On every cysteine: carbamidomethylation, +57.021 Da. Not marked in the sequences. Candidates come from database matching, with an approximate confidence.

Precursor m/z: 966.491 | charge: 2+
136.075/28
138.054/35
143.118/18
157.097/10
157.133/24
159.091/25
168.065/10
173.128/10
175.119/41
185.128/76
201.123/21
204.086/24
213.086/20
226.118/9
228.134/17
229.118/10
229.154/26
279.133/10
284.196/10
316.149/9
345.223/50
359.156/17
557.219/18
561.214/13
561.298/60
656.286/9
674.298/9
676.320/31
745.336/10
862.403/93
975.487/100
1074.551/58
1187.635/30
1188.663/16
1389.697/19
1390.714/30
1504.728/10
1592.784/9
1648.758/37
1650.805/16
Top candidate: IAVGSDSDLVIWDTDAVR 99%
PTMs: none; Calculated mass: 1930.9636 Da; Bonds covered: 12 of 17; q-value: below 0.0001; Protein match: Dihydropyrimidinase-related protein 3 (dpysl3, Q52PJ5); Protein positions: 401-418; Protein's organism: Danio rerio; Precursor neutral mass: 1930.967 Da; Stretches of unproven order: I1-A2, G4-S5, S7-D8, T14-D15, A16-V17
Marked peaks: 975.487 (y8) | 862.403 (y7) | 185.128 (b2) | 561.298 (y5) | 1074.551 (y9) | 345.223 (y3) | 175.119 (y1) | 1648.758 (y15) | 676.320 (y6) | 1187.635 (y10) | 159.091 (immonium W) | 157.133 (a2) | 201.123 (internal DL-CO) | 1389.697 (y12) | 228.134 (internal AVG) | 359.156 (internal VGSD) | 284.196 (b3) | 745.336 (b8) | 1504.728 (y13) | 229.118 (internal DL) | 157.097 (internal VG) | 316.149 (internal SDL)

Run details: The material is from Danio rerio. Experimental condition: material: whole larvae; time: 6 days post fertilization. Digestion was done with trypsin. These spectra were measured on Q Exactive.